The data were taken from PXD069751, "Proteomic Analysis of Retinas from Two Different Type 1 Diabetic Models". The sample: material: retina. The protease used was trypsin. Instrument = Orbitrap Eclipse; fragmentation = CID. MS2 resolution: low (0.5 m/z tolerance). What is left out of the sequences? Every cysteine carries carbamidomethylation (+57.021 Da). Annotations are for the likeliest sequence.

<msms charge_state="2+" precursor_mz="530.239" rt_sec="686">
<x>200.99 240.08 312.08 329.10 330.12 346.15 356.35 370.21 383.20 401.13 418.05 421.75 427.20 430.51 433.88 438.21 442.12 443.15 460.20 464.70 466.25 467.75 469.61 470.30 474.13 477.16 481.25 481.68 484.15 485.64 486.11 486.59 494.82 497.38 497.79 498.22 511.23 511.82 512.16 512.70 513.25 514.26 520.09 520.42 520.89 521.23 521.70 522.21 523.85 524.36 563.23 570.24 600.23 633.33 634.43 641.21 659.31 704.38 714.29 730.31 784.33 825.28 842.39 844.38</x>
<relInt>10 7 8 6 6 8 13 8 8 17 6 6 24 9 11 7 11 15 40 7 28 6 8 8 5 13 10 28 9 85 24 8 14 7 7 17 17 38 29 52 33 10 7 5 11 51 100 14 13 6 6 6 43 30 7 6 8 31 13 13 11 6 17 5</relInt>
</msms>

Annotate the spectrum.
m/z 346.15: y3+ +QQA
m/z 460.20: y4+ +N
m/z 659.31: y6+ +QA
m/z 730.31: y7+ +A
m/z 200.99: b2+ +EA
m/z 330.12: b3+ +E
m/z 401.13: b4+ +A
m/z 600.23: b6+ +QA
m/z 714.29: b7+ +N
m/z 842.39: b8+ +Q
m/z 329.10: y3-NH3+
m/z 442.12: y4-H2O+
m/z 443.15: y4-NH3+
m/z 312.08: b3-H2O+
m/z 383.20: b4-H2O+
m/z 511.23: b5-H2O+
m/z 512.16: b5-NH3+
m/z 825.28: b8-NH3+
m/z 521.70: prec-H2O++

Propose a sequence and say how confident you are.
  EAEAQANQQA (99%)